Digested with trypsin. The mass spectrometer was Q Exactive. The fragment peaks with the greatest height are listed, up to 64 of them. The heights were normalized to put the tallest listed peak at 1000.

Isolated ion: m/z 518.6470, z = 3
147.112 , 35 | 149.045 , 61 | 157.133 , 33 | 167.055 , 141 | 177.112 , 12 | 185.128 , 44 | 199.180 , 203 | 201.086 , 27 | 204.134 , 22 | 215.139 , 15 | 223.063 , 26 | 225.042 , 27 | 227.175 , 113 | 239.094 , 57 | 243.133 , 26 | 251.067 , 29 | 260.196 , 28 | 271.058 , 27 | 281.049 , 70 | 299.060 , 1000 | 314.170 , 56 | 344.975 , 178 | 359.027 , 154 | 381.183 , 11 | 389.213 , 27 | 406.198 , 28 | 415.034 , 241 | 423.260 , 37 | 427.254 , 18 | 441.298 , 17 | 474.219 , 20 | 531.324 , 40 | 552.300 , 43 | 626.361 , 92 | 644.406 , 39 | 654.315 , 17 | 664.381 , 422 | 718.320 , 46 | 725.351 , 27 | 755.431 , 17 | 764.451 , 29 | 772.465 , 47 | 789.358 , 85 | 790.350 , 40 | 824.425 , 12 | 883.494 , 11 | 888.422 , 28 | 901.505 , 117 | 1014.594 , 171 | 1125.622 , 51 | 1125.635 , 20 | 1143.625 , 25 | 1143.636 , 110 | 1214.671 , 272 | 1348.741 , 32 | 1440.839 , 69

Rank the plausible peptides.
ILLAELEQLK(me)GQGK, 90%

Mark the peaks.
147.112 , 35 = y_1 | 149.045 , 61 = unknown | 157.133 , 33 = unknown | 167.055 , 141 = unknown | 177.112 , 12 = unknown | 185.128 , 44 = unknown | 199.180 , 203 = a_2 | 201.086 , 27 = unknown | 204.134 , 22 = y_2 | 215.139 , 15 = unknown | 223.063 , 26 = unknown | 225.042 , 27 = unknown | 227.175 , 113 = b_2 | 239.094 , 57 = unknown | 243.133 , 26 = unknown | 251.067 , 29 = unknown | 260.196 , 28 = unknown | 271.058 , 27 = unknown | 281.049 , 70 = unknown | 299.060 , 1000 = unknown | 314.170 , 56 = internal LAE | 344.975 , 178 = unknown | 359.027 , 154 = unknown | 381.183 , 11 = unknown | 389.213 , 27 = y_4 | 406.198 , 28 = unknown | 415.034 , 241 = unknown | 423.260 , 37 = unknown | 427.254 , 18 = internal LLAE | 441.298 , 17 = unknown | 474.219 , 20 = unknown | 531.324 , 40 = y_5 | 552.300 , 43 = unknown | 626.361 , 92 = unknown | 644.406 , 39 = y_6 | 654.315 , 17 = unknown | 664.381 , 422 = y_12(2+) | 718.320 , 46 = unknown | 725.351 , 27 = unknown | 755.431 , 17 = y_7-NH3 | 764.451 , 29 = b_7-H2O | 772.465 , 47 = y_7 | 789.358 , 85 = unknown | 790.350 , 40 = unknown | 824.425 , 12 = unknown | 883.494 , 11 = y_8-H2O | 888.422 , 28 = unknown | 901.505 , 117 = y_8 | 1014.594 , 171 = y_9 | 1125.622 , 51 = y_10-H2O | 1125.635 , 20 = unknown | 1143.625 , 25 = unknown | 1143.636 , 110 = y_10 | 1214.671 , 272 = y_11 | 1348.741 , 32 = unknown | 1440.839 , 69 = y_13

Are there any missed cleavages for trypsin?
No, none.

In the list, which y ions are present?
y1, y2, y4, y5, y6, y7, y8, y9, y10, y11, y12 and y13.

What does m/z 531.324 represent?
m/z 531.324 is assigned as y_5, that is, the last 5 residues (KGQGK), charge 1+.